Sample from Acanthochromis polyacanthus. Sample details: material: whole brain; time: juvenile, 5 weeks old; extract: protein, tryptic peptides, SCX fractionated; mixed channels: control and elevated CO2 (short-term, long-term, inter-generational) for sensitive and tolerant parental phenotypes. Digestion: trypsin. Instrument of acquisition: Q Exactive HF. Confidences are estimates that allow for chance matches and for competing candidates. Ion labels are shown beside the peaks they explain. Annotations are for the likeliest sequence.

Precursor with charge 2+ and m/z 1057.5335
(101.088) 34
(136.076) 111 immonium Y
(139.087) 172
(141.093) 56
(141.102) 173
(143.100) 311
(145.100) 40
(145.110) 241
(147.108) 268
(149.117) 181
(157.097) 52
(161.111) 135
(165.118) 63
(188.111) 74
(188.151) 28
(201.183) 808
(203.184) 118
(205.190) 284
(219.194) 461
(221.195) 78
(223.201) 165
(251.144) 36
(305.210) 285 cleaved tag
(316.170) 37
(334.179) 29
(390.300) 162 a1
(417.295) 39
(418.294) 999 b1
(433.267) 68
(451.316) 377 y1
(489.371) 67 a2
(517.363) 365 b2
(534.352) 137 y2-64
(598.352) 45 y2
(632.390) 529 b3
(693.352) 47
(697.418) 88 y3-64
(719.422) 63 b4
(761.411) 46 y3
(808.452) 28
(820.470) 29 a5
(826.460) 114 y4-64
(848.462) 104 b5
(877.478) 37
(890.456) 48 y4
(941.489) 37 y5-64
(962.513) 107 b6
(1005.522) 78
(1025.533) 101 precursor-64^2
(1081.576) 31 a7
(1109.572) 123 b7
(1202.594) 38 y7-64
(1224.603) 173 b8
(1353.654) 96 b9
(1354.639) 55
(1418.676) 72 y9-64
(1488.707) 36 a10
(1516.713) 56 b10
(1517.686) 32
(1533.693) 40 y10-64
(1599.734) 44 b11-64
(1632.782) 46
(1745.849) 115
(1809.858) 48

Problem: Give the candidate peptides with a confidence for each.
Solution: [iTRAQ8plex]-LVDSENFDEYM[Oxidation]K[iTRAQ8plex]
Estimated confidence: 99%
Not ruled out: none

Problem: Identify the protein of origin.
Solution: Cellular retinoic acid-binding protein 1 (A0A3Q1GP87), residues 11 to 22.

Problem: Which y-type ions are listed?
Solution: y1, y2, y3 and y4.

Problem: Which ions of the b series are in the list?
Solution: b1, b2, b3, b4, b5, b6, b7, b8, b9 and b10.

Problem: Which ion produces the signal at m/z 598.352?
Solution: m/z 598.352 is assigned as y2, that is, the last 2 residues (MK), charge 1+.